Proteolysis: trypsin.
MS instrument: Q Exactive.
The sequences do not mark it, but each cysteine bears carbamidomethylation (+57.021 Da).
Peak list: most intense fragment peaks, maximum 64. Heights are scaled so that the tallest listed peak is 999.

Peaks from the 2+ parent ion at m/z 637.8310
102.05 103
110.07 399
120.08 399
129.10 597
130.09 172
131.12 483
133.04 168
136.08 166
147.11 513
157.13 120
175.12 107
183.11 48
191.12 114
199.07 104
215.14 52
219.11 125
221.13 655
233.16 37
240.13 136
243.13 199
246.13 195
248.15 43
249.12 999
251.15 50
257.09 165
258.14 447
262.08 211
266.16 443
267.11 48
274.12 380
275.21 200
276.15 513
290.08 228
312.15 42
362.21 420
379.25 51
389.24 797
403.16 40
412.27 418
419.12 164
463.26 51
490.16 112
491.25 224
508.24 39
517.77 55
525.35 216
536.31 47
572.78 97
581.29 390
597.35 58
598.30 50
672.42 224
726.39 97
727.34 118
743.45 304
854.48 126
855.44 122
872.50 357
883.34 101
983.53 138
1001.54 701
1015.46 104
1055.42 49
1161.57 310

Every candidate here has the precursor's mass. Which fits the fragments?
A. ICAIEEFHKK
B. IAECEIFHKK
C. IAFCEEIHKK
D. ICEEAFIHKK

Answer: D (ICEEAFIHKK).

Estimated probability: 99%
Interpreted peaks: y8+ 1001.54 | y1-H2O+ 129.10 | y1+ 147.11 | y3+ 412.27 | imm H 110.07 | imm F 120.08 | y9++ 581.29 | b2+ 274.12 | y7+ 872.50 | y9+ 1161.57 | y6+ 743.45 | y5+ 672.42 | y4+ 525.35 | y2+ 275.21 | a2+ 246.13 | y1-NH3+ 130.09 | imm C(cam) 133.04 | int(CEE) 419.12 | y8-H2O+ 983.53 | y7-H2O+ 854.48 | int(CEEA) 490.16 | imm E 102.05 | y9-NH3++ 572.78 | int(IHK) 379.25 | b3+ 403.16